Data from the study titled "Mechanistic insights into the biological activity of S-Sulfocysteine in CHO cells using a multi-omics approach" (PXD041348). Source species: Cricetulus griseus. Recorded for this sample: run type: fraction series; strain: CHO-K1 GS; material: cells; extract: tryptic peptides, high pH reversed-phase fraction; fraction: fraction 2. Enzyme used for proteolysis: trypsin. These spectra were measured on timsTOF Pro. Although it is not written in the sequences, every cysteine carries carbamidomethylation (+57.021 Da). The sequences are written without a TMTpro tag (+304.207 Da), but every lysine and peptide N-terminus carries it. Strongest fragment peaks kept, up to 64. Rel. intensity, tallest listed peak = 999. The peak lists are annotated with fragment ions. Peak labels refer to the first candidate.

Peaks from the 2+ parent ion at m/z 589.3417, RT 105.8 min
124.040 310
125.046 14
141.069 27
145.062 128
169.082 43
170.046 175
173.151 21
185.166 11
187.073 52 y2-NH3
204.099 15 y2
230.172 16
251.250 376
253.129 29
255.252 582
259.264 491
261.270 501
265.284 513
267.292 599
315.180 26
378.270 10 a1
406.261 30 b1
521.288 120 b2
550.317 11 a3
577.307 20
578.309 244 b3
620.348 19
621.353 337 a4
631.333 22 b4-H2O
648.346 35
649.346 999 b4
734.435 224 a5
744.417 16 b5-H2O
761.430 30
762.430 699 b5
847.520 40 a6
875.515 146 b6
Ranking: {"TDGALLVNA": "99%"}
Formula: C45[13C]7H89N11[15N]2O17
Monoisotopic mass: 1176.6675 Da
Intensity explained: 43%
Cleavages seen: 7 of 8
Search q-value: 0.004
Peptide ends: one end was not made by the enzyme
Residues whose order the peaks leave open: N8-A9